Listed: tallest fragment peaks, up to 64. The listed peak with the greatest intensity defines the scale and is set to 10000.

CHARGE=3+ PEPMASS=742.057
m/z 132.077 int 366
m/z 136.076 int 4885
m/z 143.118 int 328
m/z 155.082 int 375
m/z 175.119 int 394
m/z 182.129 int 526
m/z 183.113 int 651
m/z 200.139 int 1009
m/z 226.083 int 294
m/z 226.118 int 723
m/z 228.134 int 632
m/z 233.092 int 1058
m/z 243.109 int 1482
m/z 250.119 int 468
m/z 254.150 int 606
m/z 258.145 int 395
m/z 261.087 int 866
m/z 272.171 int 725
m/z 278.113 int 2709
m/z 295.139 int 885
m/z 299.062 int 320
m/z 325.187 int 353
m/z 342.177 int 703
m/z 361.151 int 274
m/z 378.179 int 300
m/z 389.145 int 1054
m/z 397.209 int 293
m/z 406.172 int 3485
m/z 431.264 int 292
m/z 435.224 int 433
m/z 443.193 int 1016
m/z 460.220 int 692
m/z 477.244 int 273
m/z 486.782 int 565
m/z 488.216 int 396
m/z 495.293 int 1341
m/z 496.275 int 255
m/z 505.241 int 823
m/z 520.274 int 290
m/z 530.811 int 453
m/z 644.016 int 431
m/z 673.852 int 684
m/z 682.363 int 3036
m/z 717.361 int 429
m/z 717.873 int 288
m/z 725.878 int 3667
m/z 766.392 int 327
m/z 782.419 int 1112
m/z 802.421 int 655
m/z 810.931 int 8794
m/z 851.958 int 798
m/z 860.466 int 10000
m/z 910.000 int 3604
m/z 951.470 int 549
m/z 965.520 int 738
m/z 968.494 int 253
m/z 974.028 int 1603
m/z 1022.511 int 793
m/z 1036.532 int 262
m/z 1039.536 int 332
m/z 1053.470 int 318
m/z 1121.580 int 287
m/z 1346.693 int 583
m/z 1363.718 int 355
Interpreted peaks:
175.119: y1
272.171: y2
968.494: y9
1039.536: y10
520.274: y10^2+
1363.718: y13
682.363: y13^2+
725.878: y14^2+
782.419: y15^2+
810.931: y16^2+
860.466: y17^2+
910.000: y18^2+
974.028: y19^2+
278.113: b2
406.172: b3
505.241: b4
766.392: y7-17
951.470: y9-17
1022.511: y10-17
1121.580: y11-17
1346.693: y13-17
673.852: y13-17^2+
717.361: y14-17^2+
802.421: y16-17^2+
851.958: y17-17^2+
965.520: y19-17^2+
261.087: b2-17
389.145: b3-17
488.216: b4-17
250.119: a2
378.179: a3
477.244: a4
155.082: internal GP
200.139: internal QV-28
226.118: internal PQ
228.134: internal QV
243.109: internal NQ
258.145: internal GIS
325.187: internal PQV
342.177: internal NQV
136.076: imm Y
Match: YNQVVGISPQVANANSGPRPR
Probability correct: 0.99
Chemical formula: C95H154N32O30
Calculated monoisotopic mass: 2223.1509 Da
Explained intensity: 84%
Bond coverage: 11 of 20
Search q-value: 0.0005
Precursor neutral mass: 2223.149 Da
Residues whose order the peaks leave open: Y1-N2, P9-V11, N13-R19

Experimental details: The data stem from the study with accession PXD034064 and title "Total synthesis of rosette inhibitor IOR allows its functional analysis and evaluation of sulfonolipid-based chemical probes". Enzyme: trypsin.